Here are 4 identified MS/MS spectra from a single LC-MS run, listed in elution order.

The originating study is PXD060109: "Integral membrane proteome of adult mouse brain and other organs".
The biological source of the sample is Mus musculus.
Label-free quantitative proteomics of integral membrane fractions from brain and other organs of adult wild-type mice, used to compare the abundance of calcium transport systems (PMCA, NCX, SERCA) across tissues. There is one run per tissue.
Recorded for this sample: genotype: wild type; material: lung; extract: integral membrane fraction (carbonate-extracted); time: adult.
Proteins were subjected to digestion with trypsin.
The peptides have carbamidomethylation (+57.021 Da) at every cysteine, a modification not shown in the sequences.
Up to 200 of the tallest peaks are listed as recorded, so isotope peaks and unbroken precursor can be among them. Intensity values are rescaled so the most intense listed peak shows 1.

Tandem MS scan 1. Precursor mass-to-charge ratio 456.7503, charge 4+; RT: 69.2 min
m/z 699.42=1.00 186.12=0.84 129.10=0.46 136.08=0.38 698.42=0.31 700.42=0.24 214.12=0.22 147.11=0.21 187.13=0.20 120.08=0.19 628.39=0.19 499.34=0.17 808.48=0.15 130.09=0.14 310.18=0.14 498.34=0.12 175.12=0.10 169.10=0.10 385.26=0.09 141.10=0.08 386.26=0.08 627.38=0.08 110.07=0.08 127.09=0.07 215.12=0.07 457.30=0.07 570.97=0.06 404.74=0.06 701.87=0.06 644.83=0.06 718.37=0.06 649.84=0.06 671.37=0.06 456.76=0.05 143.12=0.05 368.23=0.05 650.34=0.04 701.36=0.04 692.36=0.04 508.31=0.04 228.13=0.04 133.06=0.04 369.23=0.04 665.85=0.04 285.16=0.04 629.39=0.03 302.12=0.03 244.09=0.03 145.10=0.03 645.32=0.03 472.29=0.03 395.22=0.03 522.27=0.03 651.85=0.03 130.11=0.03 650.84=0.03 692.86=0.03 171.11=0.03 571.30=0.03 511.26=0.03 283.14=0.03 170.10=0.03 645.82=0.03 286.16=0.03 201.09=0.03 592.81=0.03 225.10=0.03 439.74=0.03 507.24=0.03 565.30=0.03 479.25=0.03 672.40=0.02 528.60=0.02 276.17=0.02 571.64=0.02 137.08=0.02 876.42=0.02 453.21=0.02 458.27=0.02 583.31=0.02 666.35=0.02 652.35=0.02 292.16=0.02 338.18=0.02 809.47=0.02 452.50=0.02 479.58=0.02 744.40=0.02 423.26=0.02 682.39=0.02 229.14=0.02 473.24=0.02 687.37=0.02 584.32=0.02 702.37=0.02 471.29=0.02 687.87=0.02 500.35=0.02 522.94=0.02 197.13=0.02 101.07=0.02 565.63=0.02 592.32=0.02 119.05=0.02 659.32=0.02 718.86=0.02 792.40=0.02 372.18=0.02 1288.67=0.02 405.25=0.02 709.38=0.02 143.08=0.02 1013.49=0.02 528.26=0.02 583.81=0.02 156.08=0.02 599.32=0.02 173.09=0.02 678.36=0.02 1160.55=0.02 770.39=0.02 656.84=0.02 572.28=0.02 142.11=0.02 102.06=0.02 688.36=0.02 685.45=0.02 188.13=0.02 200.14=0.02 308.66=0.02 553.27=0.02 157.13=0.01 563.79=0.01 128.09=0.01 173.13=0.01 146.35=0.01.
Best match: LKFHTSRPESFAIYK (confidence 0.95)
Marked peaks: {"147.11": "y1+", "310.18": "y2+", "423.26": "y3+", "599.32": "y10++", "649.84": "y11++", "718.37": "y12++", "479.25": "y12+++", "570.97": "y14+++", "592.32": "b10++", "665.85": "b11++", "701.36": "b12++", "129.10": "y1-H2O+", "130.09": "y1-NH3+", "292.16": "y2-H2O+", "405.25": "y3-H2O+", "709.38": "y12-H2O++", "186.12": "b3-H2O++", "508.31": "b4-H2O+", "583.31": "b10-H2O++", "656.84": "b11-H2O++", "692.36": "b12-H2O++", "452.50": "p-NH3++++", "645.32": "internal PESFAI", "102.06": "E immonium", "110.07": "H immonium", "120.08": "F immonium", "136.08": "Y immonium", "130.11": "y1-H2O+ iso1", "137.08": "Y immonium iso1", "583.81": "b10-H2O++ iso1", "650.34": "y11++ iso1", "650.84": "y11++ iso2", "666.35": "b11++ iso1", "701.87": "b12++ iso1", "702.37": "b12++ iso2"}
Looks chimeric with: NVAELPLR, 2+, precursor 456.27. Ions: y1+ 175.12, b2+ 214.12, b3+ 285.16, y3+ 385.26, y4+ 498.34, y5+ 627.38, y6+ 698.42

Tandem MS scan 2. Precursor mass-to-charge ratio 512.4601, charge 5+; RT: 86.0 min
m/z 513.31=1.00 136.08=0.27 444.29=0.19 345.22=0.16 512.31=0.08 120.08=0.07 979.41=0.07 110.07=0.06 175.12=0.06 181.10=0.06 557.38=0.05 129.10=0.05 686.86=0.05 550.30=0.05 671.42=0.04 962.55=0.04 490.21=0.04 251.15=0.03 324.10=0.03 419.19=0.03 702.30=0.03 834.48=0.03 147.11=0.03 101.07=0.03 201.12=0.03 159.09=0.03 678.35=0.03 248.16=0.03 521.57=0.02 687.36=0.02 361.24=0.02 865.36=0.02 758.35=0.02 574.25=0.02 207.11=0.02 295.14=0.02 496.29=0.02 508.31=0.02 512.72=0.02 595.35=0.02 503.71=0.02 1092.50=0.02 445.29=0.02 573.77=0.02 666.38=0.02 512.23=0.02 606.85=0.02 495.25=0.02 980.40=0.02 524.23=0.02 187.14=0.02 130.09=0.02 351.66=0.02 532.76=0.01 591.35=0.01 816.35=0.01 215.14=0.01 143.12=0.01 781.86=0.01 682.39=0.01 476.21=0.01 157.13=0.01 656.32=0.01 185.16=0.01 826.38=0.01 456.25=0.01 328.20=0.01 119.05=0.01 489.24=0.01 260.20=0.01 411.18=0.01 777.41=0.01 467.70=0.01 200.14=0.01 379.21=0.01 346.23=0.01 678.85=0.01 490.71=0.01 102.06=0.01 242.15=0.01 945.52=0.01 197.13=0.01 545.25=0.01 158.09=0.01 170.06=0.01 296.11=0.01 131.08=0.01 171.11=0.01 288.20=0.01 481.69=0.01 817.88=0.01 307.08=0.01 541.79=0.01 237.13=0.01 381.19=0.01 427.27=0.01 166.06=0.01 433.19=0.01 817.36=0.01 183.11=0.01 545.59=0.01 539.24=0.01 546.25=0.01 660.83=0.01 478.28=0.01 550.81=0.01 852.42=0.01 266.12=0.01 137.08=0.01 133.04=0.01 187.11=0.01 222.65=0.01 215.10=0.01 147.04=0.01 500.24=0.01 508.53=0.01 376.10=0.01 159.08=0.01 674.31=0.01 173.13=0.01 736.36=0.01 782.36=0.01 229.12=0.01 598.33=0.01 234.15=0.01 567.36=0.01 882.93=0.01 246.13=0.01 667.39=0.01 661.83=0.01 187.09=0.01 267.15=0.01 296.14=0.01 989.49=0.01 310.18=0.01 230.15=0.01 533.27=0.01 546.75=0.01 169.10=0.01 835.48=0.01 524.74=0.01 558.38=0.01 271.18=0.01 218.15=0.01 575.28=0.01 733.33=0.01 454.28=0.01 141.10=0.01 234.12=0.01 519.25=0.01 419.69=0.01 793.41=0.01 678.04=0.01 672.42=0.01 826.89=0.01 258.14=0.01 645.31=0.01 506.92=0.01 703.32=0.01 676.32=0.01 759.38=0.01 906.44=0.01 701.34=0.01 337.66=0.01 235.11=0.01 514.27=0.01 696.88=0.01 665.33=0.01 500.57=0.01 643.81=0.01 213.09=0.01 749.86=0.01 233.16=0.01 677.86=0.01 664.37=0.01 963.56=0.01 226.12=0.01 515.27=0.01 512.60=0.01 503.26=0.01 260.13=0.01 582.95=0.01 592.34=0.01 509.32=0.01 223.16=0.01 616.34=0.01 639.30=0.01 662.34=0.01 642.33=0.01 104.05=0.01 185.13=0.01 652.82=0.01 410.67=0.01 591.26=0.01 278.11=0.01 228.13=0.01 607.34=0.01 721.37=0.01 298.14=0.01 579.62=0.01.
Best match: YCENKFNDKHITTLQASFLTK (confidence 0.90)
Marked peaks: {"147.11": "y1+", "248.16": "y2+", "361.24": "y3+", "508.31": "y4+", "595.35": "y5+", "666.38": "y6+", "324.10": "b2+", "826.38": "b13++", "882.93": "b14++", "129.10": "y1-H2O+", "130.09": "y1-NH3+", "230.15": "y2-H2O+", "777.41": "y7-NH3+", "591.26": "b9-H2O++", "817.88": "b13-NH3++", "296.11": "a2+", "101.07": "Q immonium", "102.06": "E immonium", "110.07": "H immonium", "120.08": "F immonium", "133.04": "C(cam) immonium", "136.08": "Y immonium", "137.08": "Y immonium iso1", "509.32": "y4+ iso1", "667.39": "y6+ iso1", "826.89": "b13++ iso1"}

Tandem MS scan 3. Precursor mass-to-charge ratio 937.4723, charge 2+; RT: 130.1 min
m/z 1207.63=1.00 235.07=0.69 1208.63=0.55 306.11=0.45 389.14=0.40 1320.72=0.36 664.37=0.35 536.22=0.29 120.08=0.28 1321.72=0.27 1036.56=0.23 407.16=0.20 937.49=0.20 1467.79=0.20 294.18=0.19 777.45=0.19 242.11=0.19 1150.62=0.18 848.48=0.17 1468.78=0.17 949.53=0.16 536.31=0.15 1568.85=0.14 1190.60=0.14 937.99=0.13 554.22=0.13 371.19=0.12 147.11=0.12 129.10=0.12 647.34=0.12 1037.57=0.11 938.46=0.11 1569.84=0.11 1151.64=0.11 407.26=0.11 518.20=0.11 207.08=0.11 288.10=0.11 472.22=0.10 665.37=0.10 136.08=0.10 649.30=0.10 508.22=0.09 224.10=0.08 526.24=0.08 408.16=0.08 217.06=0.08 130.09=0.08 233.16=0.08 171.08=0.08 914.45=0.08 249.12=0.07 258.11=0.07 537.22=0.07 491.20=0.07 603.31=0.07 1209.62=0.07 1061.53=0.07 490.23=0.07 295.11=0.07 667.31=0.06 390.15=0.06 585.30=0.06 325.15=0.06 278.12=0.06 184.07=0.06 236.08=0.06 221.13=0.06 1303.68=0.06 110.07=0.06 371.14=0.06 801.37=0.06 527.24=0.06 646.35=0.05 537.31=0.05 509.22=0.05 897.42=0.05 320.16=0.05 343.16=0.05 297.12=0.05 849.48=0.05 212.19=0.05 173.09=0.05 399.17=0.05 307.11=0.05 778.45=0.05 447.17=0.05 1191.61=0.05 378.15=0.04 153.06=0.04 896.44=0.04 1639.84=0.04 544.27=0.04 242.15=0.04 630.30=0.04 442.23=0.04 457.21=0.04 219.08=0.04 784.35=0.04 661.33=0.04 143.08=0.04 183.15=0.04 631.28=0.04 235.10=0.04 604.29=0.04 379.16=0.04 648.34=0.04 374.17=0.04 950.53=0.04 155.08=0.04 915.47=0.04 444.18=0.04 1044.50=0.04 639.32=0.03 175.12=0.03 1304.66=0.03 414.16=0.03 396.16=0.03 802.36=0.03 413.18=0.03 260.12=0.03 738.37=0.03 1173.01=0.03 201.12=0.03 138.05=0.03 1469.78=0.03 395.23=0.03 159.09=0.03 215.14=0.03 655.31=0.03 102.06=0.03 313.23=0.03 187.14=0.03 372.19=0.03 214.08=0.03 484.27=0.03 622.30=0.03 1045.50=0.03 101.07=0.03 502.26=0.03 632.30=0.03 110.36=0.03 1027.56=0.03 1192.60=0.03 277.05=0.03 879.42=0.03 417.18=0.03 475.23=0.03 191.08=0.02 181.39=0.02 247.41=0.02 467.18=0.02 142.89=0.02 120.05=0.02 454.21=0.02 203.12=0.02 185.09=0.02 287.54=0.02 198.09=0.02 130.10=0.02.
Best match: M[+15.9949]SATFIGNSTAIQELFK (confidence 0.99)
Marked peaks: {"147.11": "y1+", "294.18": "y2+", "407.26": "y3+", "536.31": "y4+", "664.37": "y5+", "777.45": "y6+", "848.48": "y7+", "949.53": "y8+", "1036.56": "y9+", "1150.62": "y10+", "1207.63": "y11+", "1320.72": "y12+", "1467.79": "y13+", "1568.85": "y14+", "1639.84": "y15+", "235.07": "b2+", "306.11": "b3+", "407.16": "b4+", "554.22": "b5+", "667.31": "b6+", "129.10": "y1-H2O+", "130.09": "y1-NH3+", "646.35": "y5-H2O+", "647.34": "y5-NH3+", "1190.60": "y11-NH3+", "1303.68": "y12-NH3+", "171.08": "b2-CH4SO+", "217.06": "b2-H2O+", "242.11": "b3-CH4SO+", "288.10": "b3-H2O+", "343.16": "b4-CH4SO+", "389.14": "b4-H2O+", "490.23": "b5-CH4SO+", "536.22": "b5-H2O+", "603.31": "b6-CH4SO+", "649.30": "b6-H2O+", "120.05": "a1+", "207.08": "a2+", "278.12": "a3+", "379.16": "a4+", "639.32": "a6+", "155.08": "internal AT-H2O", "173.09": "internal AT", "221.13": "internal TF-CO", "242.15": "internal IQ", "249.12": "internal TF", "258.11": "internal QE", "260.12": "internal SAT", "320.16": "internal ATF", "371.19": "internal IQE", "372.19": "internal IGNS", "442.23": "internal AIQE", "101.07": "Q immonium", "102.06": "E immonium", "120.08": "F immonium", "236.08": "b2+ iso1", "390.15": "b4-H2O+ iso1", "408.16": "b4+ iso1", "537.22": "b5-H2O+ iso1", "537.31": "y4+ iso1", "665.37": "y5+ iso1", "849.48": "y7+ iso1", "950.53": "y8+ iso1", "1037.57": "y9+ iso1", "1191.61": "y11-NH3+ iso1", "1192.60": "y11-NH3+ iso2", "1208.63": "y11+ iso1", "1321.72": "y12+ iso1"}

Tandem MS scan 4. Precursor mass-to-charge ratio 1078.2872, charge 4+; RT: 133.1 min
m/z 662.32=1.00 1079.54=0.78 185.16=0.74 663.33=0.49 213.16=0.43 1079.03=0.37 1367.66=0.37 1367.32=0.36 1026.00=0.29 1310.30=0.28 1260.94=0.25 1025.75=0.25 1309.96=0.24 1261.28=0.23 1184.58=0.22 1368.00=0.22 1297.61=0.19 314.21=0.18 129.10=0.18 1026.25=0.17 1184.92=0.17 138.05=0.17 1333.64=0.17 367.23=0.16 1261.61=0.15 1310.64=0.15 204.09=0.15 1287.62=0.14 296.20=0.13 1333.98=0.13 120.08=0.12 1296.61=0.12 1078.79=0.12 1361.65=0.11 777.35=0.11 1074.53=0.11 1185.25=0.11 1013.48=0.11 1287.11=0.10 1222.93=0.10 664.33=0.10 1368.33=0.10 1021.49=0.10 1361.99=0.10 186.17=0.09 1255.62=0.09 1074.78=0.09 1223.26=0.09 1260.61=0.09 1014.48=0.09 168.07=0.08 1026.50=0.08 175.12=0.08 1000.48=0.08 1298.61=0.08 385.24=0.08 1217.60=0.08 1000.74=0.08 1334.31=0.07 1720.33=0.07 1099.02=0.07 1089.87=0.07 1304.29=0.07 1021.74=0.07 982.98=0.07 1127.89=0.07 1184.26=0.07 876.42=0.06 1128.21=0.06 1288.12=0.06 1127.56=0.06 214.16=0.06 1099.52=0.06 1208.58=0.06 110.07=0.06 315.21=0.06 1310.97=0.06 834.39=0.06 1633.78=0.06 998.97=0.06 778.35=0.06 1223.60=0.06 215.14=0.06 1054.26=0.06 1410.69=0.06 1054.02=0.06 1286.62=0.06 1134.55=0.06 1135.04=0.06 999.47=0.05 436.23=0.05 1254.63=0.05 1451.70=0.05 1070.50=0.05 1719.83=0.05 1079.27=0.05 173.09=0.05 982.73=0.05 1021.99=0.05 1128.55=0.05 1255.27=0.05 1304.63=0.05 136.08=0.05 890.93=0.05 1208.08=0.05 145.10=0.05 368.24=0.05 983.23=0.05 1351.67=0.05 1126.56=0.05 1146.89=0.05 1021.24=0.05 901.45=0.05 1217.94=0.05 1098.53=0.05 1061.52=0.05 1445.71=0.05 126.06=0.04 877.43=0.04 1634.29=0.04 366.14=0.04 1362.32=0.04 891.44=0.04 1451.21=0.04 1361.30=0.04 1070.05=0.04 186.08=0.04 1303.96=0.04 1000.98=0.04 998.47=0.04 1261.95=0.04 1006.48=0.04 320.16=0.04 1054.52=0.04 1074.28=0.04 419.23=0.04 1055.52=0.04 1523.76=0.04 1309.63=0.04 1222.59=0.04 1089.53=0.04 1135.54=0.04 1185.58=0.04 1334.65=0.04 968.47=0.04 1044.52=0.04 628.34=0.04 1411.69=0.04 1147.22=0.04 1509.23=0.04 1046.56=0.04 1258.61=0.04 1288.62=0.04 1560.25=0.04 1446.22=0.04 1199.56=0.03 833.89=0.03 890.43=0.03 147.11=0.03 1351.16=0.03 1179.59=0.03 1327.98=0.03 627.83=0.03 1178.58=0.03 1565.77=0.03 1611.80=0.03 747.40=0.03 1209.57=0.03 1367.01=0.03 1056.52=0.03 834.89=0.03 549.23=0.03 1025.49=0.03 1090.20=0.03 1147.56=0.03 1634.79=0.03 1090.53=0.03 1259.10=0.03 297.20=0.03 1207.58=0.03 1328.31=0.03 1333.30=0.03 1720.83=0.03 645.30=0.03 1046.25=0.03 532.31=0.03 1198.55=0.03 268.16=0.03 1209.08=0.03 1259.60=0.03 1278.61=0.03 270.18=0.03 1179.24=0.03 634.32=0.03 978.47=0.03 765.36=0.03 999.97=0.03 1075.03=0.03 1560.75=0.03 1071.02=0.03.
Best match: VITAFNDGLNHLDSLKGTFASLSELHCDKLHVDPENFR (confidence 0.90)
Marked peaks: {"175.12": "y1+", "436.23": "y3+", "662.32": "y5+", "777.35": "y6+", "876.42": "y7+", "1013.48": "y8+", "1126.56": "y9+", "627.83": "y10++", "765.36": "y12++", "833.89": "y13++", "890.43": "y14++", "998.47": "y16++", "1098.53": "y18++", "1207.58": "y20++", "1286.62": "y22++", "213.16": "b2+", "314.21": "b3+", "385.24": "b4+", "532.31": "b5+", "1410.69": "b13+", "645.30": "y5-NH3+", "296.20": "b3-H2O+", "367.23": "b4-H2O+", "628.34": "b6-H2O+", "185.16": "a2+", "320.16": "internal TAF", "419.23": "internal FASL", "110.07": "H immonium", "120.08": "F immonium", "186.17": "a2+ iso1", "214.16": "b2+ iso1", "297.20": "b3-H2O+ iso1", "315.21": "b3+ iso1", "368.24": "b4-H2O+ iso1", "663.33": "y5+ iso1", "664.33": "y5+ iso2", "778.35": "y6+ iso1", "834.39": "y13++ iso1", "834.89": "y13++ iso2", "877.43": "y7+ iso1", "890.93": "y14++ iso1", "891.44": "y14++ iso2", "998.97": "y16++ iso1", "999.47": "y16++ iso2", "999.97": "y16++ iso3", "1014.48": "y8+ iso1", "1099.02": "y18++ iso1", "1099.52": "y18++ iso2", "1127.56": "y9+ iso1", "1128.55": "y9+ iso2", "1208.08": "y20++ iso1", "1208.58": "y20++ iso2", "1209.08": "y20++ iso3", "1287.11": "y22++ iso1", "1287.62": "y22++ iso2", "1288.12": "y22++ iso3", "1411.69": "b13+ iso1"}